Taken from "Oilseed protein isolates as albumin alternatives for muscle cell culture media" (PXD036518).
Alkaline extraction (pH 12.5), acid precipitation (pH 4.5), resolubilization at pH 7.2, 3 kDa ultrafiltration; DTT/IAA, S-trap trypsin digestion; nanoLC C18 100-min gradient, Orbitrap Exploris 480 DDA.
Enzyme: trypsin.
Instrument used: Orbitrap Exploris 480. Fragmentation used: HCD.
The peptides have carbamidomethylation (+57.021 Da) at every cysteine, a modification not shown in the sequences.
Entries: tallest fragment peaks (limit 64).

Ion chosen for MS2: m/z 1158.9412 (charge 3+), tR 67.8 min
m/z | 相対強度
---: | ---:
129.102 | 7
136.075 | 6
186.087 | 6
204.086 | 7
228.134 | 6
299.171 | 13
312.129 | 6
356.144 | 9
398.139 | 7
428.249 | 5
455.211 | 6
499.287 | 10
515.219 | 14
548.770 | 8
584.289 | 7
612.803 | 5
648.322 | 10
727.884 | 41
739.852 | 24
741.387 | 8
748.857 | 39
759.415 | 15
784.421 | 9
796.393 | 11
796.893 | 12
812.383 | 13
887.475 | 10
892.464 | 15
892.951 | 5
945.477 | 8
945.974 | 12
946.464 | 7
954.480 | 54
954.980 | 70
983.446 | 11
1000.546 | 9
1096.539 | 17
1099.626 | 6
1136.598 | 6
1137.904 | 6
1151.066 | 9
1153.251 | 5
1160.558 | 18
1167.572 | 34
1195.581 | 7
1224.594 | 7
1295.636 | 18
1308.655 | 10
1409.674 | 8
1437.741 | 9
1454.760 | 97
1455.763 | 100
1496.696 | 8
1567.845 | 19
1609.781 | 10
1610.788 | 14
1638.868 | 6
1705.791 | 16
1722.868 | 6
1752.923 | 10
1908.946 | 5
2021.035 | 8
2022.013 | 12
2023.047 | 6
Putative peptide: [Formyl]-TNDRPSIGNLAGANSLLNALPEEVIQHTFNLK
Estimated confidence: low, 50%
Alternatives: T[Formyl]NDRPSIGNLAGANSLLNALPEEVIQHTFNLK, very low, 30%; something unlisted, very low, 20%
Measured neutral mass: 3473.802 Da
Fragment ions, taking the likeliest candidate: {"y6": 759.415, "y7": 887.475, "y8": 1000.546, "y9": 1099.626, "y12": 1454.760, "y12++": 727.884, "y13": 1567.845, "y13++": 784.421, "y14": 1638.868, "y15": 1752.923, "b4": 515.219, "b7": 812.383, "b9": 983.446, "b10": 1096.539, "b10++": 548.770, "b11": 1167.572, "b11++": 584.289, "b12": 1224.594, "b12++": 612.803, "b13": 1295.636, "b13++": 648.322, "b14": 1409.674, "b15": 1496.696, "b15++": 748.857, "b16": 1609.781, "b17": 1722.868, "b19++": 954.480, "b20": 2021.035, "y1-H2O": 129.102, "y12-NH3": 1437.741, "b15-H2O++": 739.852, "b16-H2O++": 796.393, "b16-NH3++": 796.893, "b19-H2O++": 945.477, "b19-NH3++": 945.974, "prec-NH3+++": 1153.251, "internal AN": 186.087, "internal NL": 228.134, "internal NLA": 299.171, "internal PEE": 356.144, "internal NSLL": 428.249, "internal PEEV": 455.211, "b19++ isotope": 954.980, "y12 isotope": 1455.763, "b16 isotope": 1610.788}